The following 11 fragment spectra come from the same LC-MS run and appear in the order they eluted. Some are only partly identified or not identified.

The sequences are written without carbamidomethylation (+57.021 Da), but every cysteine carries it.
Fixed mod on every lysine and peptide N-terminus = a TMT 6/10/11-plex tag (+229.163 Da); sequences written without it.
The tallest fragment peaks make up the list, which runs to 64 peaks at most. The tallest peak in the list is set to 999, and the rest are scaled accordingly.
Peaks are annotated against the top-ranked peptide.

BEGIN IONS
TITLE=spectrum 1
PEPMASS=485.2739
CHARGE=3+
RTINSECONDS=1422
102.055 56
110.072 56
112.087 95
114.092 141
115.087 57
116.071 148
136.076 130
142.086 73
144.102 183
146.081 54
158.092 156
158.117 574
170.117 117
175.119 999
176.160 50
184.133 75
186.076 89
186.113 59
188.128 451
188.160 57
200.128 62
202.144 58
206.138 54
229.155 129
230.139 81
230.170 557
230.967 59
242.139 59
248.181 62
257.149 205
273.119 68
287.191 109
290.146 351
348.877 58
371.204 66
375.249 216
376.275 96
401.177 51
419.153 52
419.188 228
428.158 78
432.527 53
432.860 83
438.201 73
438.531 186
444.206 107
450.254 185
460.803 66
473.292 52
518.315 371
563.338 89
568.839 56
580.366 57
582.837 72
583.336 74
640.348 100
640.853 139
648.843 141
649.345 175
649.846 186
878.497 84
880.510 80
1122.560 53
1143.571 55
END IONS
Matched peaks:
m/z 175.119: y1
m/z 290.146: y2
m/z 419.188: y3
m/z 287.191: b1
m/z 450.254: b2
m/z 563.338: b3
m/z 460.803: b4^2+
m/z 518.315: b5^2+
m/z 582.837: b6^2+
m/z 640.348: b7^2+
m/z 158.092: y1-NH3
m/z 273.119: y2-NH3
m/z 401.177: y3-H2O
m/z 102.055: imm E
m/z 112.087: imm R-NH3
m/z 136.076: imm Y
m/z 230.170: tag ion
m/z 583.336: b6^2+ 13C
m/z 640.853: b7^2+ 13C
Assignment: GYLKDEDR [0.99]
Monoisotopic mass: 1452.7978 Da | Bonds covered: 7 of 7 | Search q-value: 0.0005 | Taxon: Mus musculus

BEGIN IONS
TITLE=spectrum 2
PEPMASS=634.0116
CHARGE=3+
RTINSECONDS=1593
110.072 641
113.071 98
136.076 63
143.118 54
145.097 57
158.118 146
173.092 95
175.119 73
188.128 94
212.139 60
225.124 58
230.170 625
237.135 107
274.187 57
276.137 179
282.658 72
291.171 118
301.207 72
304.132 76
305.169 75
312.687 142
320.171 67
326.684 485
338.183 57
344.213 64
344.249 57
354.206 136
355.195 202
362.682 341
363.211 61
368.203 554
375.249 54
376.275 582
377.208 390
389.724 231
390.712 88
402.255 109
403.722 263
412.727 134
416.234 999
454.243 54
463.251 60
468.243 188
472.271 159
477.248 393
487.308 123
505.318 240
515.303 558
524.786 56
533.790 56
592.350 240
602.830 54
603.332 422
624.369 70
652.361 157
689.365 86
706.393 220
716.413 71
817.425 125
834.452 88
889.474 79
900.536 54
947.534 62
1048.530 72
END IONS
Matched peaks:
m/z 376.275: y1
m/z 505.318: y2
m/z 592.350: y3
m/z 706.393: y4
m/z 834.452: y5
m/z 947.534: y6
m/z 301.207: b1
m/z 416.234: b2
m/z 515.303: b3
m/z 652.361: b4
m/z 326.684: b4^2+
m/z 377.208: b5^2+
m/z 412.727: b6^2+
m/z 477.248: b7^2+
m/z 533.790: b8^2+
m/z 689.365: y4-NH3
m/z 817.425: y5-NH3
m/z 368.203: b5-H2O^2+
m/z 403.722: b6-H2O^2+
m/z 468.243: b7-H2O^2+
m/z 524.786: b8-H2O^2+
m/z 487.308: a3
m/z 624.369: a4
m/z 145.097: TA-CO internal
m/z 173.092: TA internal
m/z 237.135: VH internal
m/z 320.171: VHT-H2O internal
m/z 338.183: VHT internal
m/z 110.072: imm H
m/z 230.170: tag ion
Assignment: ADVHTAELQNSEK [0.99]
Monoisotopic mass: 1899.0104 Da | Bonds covered: 12 of 12 | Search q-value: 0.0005 | Taxon: Mus musculus

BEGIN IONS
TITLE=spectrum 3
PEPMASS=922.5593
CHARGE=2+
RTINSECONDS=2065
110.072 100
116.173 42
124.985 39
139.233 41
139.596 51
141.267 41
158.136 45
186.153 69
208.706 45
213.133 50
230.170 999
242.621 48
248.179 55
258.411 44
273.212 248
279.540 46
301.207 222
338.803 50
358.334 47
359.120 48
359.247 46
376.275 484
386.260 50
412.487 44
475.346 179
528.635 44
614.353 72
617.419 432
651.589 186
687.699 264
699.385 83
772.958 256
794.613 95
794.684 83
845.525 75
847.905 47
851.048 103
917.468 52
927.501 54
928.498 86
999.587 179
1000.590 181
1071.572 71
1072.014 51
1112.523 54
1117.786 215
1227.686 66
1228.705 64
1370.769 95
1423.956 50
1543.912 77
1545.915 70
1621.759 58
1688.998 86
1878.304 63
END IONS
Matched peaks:
m/z 376.275: y1
m/z 475.346: y2
m/z 617.419: y4
m/z 845.525: y6
m/z 1543.912: y10
m/z 301.207: b1
m/z 999.587: b5
m/z 614.353: b7^2+
m/z 359.247: y1-NH3
m/z 273.212: a1
m/z 699.385: PKED internal
m/z 927.501: PKEDID internal
m/z 230.170: tag ion
m/z 1000.590: b5 13C
Assignment: APKEDIDAAVK [0.99]
Monoisotopic mass: 1843.1023 Da | Bonds covered: 5 of 10 | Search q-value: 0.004 | Taxon: Mus musculus

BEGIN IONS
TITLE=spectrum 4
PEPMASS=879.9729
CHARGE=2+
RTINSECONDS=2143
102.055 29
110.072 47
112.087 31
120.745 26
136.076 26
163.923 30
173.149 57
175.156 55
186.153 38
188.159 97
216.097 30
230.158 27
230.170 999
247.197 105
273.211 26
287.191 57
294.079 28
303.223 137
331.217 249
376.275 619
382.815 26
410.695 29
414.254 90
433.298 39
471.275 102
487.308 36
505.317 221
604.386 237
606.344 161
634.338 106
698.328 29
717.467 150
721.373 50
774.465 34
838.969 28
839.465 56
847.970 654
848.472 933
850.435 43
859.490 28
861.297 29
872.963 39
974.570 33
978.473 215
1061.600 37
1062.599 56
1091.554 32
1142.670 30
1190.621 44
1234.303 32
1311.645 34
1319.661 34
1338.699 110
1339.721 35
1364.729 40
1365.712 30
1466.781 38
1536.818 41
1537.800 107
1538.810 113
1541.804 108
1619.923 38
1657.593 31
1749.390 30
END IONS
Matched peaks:
m/z 376.275: y1
m/z 505.317: y2
m/z 604.386: y3
m/z 717.467: y4
m/z 974.570: y6
m/z 1061.600: y7
m/z 331.217: b1
m/z 487.308: y2-H2O
m/z 1364.729: y10-CH4SO
m/z 414.254: b2-CH4SO
m/z 471.275: b3-CH4SO
m/z 634.338: b4-CH4SO
m/z 721.373: b5-CH4SO
m/z 978.473: b7-CH4SO
m/z 1091.554: b8-CH4SO
m/z 1190.621: b9-CH4SO
m/z 1319.661: b10-CH4SO
m/z 303.223: a1
m/z 847.970: parent-CH4SO^2+
m/z 102.055: imm E
m/z 136.076: imm Y
m/z 230.170: tag ion
m/z 848.472: parent-CH4SO^2+ 13C
Assignment: TM(ox)GYSQEIVEK [0.99]
Monoisotopic mass: 1757.9275 Da | Bonds covered: 7 of 10 | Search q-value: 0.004 | Taxon: Mus musculus

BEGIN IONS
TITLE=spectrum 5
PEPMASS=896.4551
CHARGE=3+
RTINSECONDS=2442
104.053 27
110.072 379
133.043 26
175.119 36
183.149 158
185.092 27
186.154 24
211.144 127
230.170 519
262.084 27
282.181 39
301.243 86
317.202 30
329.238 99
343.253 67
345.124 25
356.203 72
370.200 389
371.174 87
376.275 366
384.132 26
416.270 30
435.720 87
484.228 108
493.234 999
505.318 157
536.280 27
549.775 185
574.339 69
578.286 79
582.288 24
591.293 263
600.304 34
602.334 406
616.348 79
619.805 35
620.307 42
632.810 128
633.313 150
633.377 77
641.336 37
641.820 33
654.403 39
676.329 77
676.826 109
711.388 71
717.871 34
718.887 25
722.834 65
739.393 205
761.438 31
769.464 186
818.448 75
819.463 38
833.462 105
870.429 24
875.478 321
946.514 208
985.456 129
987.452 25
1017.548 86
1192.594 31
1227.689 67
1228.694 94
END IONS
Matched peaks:
m/z 376.275: y1
m/z 505.318: y2
m/z 633.377: y3
m/z 761.438: y4
m/z 818.448: y5
m/z 875.478: y6
m/z 946.514: y7
m/z 1017.548: y8
m/z 1227.689: y10
m/z 329.238: b1
m/z 416.270: b2
m/z 602.334: b4
m/z 739.393: b5
m/z 370.200: b5^2+
m/z 870.429: b6
m/z 435.720: b6^2+
m/z 985.456: b7
m/z 493.234: b7^2+
m/z 549.775: b8^2+
m/z 600.304: b9^2+
m/z 616.348: y3-NH3
m/z 484.228: b7-H2O^2+
m/z 591.293: b9-H2O^2+
m/z 641.820: b10-H2O^2+
m/z 301.243: a1
m/z 574.339: a4
m/z 183.149: PL-CO internal
m/z 211.144: PL internal
m/z 262.084: TC internal
m/z 282.181: PLA internal
m/z 371.174: CPL internal
m/z 384.132: HMD internal
m/z 104.053: imm M
m/z 110.072: imm H
m/z 133.043: imm C(cam)
m/z 230.170: tag ion
m/z 1228.694: y10 13C
Assignment: VSGEHMDLTTCPLAAGGQQEK [0.99]
Monoisotopic mass: 2686.3460 Da | Bonds covered: 17 of 20 | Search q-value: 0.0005 | Taxon: Mus musculus

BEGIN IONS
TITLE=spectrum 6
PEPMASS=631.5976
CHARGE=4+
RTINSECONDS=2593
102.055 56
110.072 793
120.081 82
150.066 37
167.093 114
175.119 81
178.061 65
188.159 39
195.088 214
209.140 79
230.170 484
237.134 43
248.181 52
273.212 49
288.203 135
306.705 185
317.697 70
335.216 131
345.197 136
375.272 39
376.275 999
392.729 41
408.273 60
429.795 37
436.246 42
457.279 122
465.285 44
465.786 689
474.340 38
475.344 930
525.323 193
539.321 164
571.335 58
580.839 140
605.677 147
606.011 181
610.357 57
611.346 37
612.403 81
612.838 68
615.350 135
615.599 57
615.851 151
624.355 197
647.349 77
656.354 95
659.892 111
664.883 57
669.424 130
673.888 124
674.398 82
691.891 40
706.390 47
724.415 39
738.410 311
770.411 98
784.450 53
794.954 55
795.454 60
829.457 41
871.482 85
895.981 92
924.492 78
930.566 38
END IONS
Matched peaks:
m/z 376.275: y1
m/z 475.344: y2
m/z 612.403: y3
m/z 306.705: y3^2+
m/z 669.424: y4
m/z 335.216: y4^2+
m/z 784.450: y5
m/z 392.729: y5^2+
m/z 871.482: y6
m/z 436.246: y6^2+
m/z 345.197: b1
m/z 408.273: b3^2+
m/z 930.566: b4
m/z 465.786: b4^2+
m/z 539.321: b5^2+
m/z 612.838: b6^2+
m/z 656.354: b7^2+
m/z 770.411: b9^2+
m/z 647.349: b7-H2O^2+
m/z 615.599: parent-CH4SO^4+
m/z 167.093: GH-CO internal
m/z 195.088: GH internal
m/z 209.140: HV-CO internal
m/z 237.134: HV internal
m/z 102.055: imm E
m/z 110.072: imm H
m/z 120.081: imm F
m/z 230.170: tag ion
m/z 615.851: parent-CH4SO^4+ 13C
Assignment: DLKDFM(ox)SVELSDGHVK [0.99]
Monoisotopic mass: 2522.3659 Da | Bonds covered: 13 of 15 | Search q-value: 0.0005 | Taxon: Mus musculus

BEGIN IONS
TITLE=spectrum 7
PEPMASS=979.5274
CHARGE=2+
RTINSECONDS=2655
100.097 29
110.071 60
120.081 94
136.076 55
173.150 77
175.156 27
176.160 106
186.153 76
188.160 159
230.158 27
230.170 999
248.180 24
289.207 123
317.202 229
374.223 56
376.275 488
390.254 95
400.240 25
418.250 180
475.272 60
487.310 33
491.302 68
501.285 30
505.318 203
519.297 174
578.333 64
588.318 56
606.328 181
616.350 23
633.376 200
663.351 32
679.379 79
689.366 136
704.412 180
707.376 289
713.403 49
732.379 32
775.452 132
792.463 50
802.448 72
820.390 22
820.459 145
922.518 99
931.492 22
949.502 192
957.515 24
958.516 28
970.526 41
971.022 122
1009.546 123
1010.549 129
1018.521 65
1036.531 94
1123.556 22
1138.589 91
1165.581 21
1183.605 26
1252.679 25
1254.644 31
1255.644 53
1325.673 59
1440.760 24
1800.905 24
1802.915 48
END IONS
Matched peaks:
m/z 376.275: y1
m/z 505.318: y2
m/z 633.376: y3
m/z 704.412: y4
m/z 775.452: y5
m/z 922.518: y6
m/z 1009.546: y7
m/z 1138.589: y8
m/z 317.202: b1
m/z 418.250: b2
m/z 519.297: b3
m/z 606.328: b4
m/z 707.376: b5
m/z 820.459: b6
m/z 949.502: b7
m/z 1036.531: b8
m/z 1183.605: b9
m/z 1254.644: b10
m/z 1325.673: b11
m/z 487.310: y2-H2O
m/z 616.350: y3-NH3
m/z 400.240: b2-H2O
m/z 501.285: b3-H2O
m/z 588.318: b4-H2O
m/z 689.366: b5-H2O
m/z 802.448: b6-H2O
m/z 931.492: b7-H2O
m/z 1018.521: b8-H2O
m/z 289.207: a1
m/z 390.254: a2
m/z 491.302: a3
m/z 578.333: a4
m/z 679.379: a5
m/z 792.463: a6
m/z 970.526: parent-H2O^2+
m/z 971.022: parent-NH3^2+
m/z 120.081: imm F
m/z 230.170: tag ion
m/z 1010.549: y7 13C
Assignment: STTSTIESFAAQEK [0.99]
Monoisotopic mass: 1957.0410 Da | Bonds covered: 13 of 13 | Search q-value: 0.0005 | Taxon: Mus musculus

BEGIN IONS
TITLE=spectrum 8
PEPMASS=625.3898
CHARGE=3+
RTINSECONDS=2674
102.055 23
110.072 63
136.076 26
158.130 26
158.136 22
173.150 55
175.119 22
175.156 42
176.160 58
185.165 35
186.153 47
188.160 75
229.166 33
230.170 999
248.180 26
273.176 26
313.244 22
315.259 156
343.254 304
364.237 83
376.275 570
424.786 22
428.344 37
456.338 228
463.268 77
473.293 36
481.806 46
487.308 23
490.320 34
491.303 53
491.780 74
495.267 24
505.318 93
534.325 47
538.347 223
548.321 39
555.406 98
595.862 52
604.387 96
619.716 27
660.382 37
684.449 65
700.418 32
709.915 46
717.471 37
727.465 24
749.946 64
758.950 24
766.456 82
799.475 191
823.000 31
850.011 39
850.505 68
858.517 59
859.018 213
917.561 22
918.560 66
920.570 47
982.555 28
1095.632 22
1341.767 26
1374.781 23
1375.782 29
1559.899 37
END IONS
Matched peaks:
m/z 376.275: y1
m/z 491.303: y2
m/z 424.786: y3^2+
m/z 481.806: y4^2+
m/z 538.347: y5^2+
m/z 595.862: y6^2+
m/z 660.382: y7^2+
m/z 709.915: y8^2+
m/z 766.456: y9^2+
m/z 343.254: b1
m/z 456.338: b2
m/z 555.406: b3
m/z 684.449: b4
m/z 799.475: b5
m/z 749.946: b9^2+
m/z 473.293: y2-H2O
m/z 315.259: a1
m/z 428.344: a2
m/z 619.716: parent-NH3^3+
m/z 700.418: DLNK internal
m/z 102.055: imm E
m/z 230.170: tag ion
Assignment: LLVEDLNKDK [0.99]
Monoisotopic mass: 1873.1493 Da | Bonds covered: 9 of 9 | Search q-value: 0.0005 | Taxon: Mus musculus

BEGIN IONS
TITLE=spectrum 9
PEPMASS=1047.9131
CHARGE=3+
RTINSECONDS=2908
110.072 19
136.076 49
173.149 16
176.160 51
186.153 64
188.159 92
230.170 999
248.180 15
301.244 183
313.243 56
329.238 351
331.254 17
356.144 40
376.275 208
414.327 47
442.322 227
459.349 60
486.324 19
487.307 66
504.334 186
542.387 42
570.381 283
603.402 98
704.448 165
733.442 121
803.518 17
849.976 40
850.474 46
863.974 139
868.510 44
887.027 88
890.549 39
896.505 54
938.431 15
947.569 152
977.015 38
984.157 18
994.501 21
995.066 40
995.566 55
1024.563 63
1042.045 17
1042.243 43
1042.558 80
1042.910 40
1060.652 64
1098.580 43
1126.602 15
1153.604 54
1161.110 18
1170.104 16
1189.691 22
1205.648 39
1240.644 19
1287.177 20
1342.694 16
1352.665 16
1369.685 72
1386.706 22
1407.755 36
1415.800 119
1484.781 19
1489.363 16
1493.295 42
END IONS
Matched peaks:
m/z 376.275: y1
m/z 504.334: y2
m/z 603.402: y3
m/z 704.448: y4
m/z 803.518: y5
m/z 890.549: y6
m/z 947.569: y7
m/z 1060.652: y8
m/z 1189.691: y9
m/z 1415.800: y11
m/z 887.027: y12^2+
m/z 995.066: y14^2+
m/z 329.238: b1
m/z 442.322: b2
m/z 570.381: b3
m/z 733.442: b4
m/z 896.505: b5
m/z 1024.563: b6
m/z 1153.604: b7
m/z 1240.644: b8
m/z 1369.685: b9
m/z 863.974: b10^2+
m/z 977.015: b12^2+
m/z 1126.602: b15^2+
m/z 1170.104: b16^2+
m/z 486.324: y2-H2O
m/z 487.307: y2-NH3
m/z 1352.665: b9-NH3
m/z 1161.110: b16-H2O^2+
m/z 301.244: a1
m/z 414.327: a2
m/z 542.387: a3
m/z 868.510: a5
m/z 1042.243: parent-NH3^3+
m/z 356.144: PEE internal
m/z 136.076: imm Y
m/z 230.170: tag ion
m/z 995.566: y14^2+ 13C
Assignment: VLQYYQESEKPEELGSVTVQK [0.99]
Monoisotopic mass: 3140.7214 Da | Bonds covered: 19 of 20 | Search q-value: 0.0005 | Taxon: Mus musculus

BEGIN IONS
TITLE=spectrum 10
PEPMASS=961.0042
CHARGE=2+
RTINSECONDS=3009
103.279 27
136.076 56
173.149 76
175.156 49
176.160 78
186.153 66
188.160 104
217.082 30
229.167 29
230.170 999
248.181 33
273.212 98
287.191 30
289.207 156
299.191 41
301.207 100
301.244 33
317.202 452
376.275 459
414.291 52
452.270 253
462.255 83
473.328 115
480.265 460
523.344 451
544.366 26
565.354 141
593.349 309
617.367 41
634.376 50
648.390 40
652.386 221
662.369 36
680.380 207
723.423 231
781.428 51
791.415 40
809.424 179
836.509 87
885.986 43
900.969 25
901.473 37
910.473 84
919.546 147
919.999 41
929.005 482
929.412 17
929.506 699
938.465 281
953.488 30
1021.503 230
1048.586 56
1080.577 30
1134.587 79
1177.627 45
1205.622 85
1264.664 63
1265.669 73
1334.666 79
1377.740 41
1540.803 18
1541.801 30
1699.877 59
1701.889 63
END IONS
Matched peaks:
m/z 376.275: y1
m/z 523.344: y2
m/z 652.386: y3
m/z 723.423: y4
m/z 836.509: y5
m/z 317.202: b1
m/z 480.265: b2
m/z 593.349: b3
m/z 680.380: b4
m/z 809.424: b5
m/z 938.465: b6
m/z 634.376: y3-H2O
m/z 919.546: y6-CH4SO
m/z 1048.586: y7-CH4SO
m/z 1177.627: y8-CH4SO
m/z 1264.664: y9-CH4SO
m/z 1377.740: y10-CH4SO
m/z 1540.803: y11-CH4SO
m/z 462.255: b2-H2O
m/z 662.369: b4-H2O
m/z 791.415: b5-H2O
m/z 1021.503: b7-CH4SO
m/z 1134.587: b8-CH4SO
m/z 1205.622: b9-CH4SO
m/z 1334.666: b10-CH4SO
m/z 289.207: a1
m/z 452.270: a2
m/z 565.354: a3
m/z 781.428: a5
m/z 910.473: a6
m/z 929.005: parent-CH4SO^2+
m/z 217.082: SE internal
m/z 136.076: imm Y
m/z 230.170: tag ion
m/z 929.506: parent-CH4SO^2+ 13C
m/z 1265.669: y9-CH4SO 13C
m/z 1541.801: y11-CH4SO 13C
Assignment: SYLSEEM(ox)IAEFK [0.99]
Monoisotopic mass: 1919.9956 Da | Bonds covered: 11 of 11 | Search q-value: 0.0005 | Taxon: Mus musculus

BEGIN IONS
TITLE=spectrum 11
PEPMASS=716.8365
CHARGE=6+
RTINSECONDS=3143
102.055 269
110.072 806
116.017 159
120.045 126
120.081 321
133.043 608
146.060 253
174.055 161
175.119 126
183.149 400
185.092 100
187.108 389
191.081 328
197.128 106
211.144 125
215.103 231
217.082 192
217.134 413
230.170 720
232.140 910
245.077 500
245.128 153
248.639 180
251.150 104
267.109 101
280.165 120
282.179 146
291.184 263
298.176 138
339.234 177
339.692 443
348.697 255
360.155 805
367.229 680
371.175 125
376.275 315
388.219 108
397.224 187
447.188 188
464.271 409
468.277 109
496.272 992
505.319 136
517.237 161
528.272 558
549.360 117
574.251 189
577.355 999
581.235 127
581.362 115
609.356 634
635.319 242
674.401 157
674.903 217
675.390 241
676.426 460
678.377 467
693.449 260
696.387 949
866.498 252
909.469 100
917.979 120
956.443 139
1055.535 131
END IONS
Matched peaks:
m/z 175.119: y1
m/z 232.140: y2
m/z 581.235: y5
m/z 367.229: b1
m/z 496.272: b2
m/z 248.639: b2^2+
m/z 609.356: b3
m/z 696.387: b4
m/z 348.697: b4^2+
m/z 397.224: b5^2+
m/z 1055.535: b7
m/z 528.272: b7^2+
m/z 635.319: b9^2+
m/z 517.237: y5-CH4SO
m/z 678.377: b4-H2O
m/z 339.692: b4-H2O^2+
m/z 388.219: b5-H2O^2+
m/z 339.234: a1
m/z 468.277: a2
m/z 581.362: a3
m/z 183.149: PI-CO internal
m/z 185.092: SP internal
m/z 187.108: DV-CO internal
m/z 211.144: PI internal
m/z 215.103: DV internal
m/z 217.082: DE-CO internal
m/z 217.134: PF-CO internal
m/z 245.077: DE internal
m/z 245.128: PF internal
m/z 251.150: LH internal
m/z 267.109: HE internal
m/z 280.165: ISP-H2O internal
m/z 298.176: ISP internal
m/z 360.155: PFD internal
m/z 371.175: ICP internal
m/z 447.188: SPFD internal
m/z 574.251: PFDVD internal
m/z 102.055: imm E
m/z 110.072: imm H
m/z 120.081: imm F
m/z 133.043: imm C(cam)
m/z 230.170: tag ion
Assignment: HEISPFDVDEICPISLHEMQAHIFHM(ox)ENLSM(ox)DGR [0.55]; alternatively HEISPFDVDEICPISLHEM(ox)QAHIFHMENLSM(ox)DGR [0.25]
The peaks do not settle the modification site.
Taxon: Mus musculus

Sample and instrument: The sample originates from Mus musculus. Sample conditions: strain: C57BL/6 background; material: tibialis anterior muscle; health: mixed: healthy and Duchenne muscular dystrophy models; multiplexed genotypes: wild type, mdx, mdx52 (3 mice each); fraction: IEF fraction 57. Digestion was done with trypsin. Fragmentation was carried out by HCD, with Q Exactive as the instrument.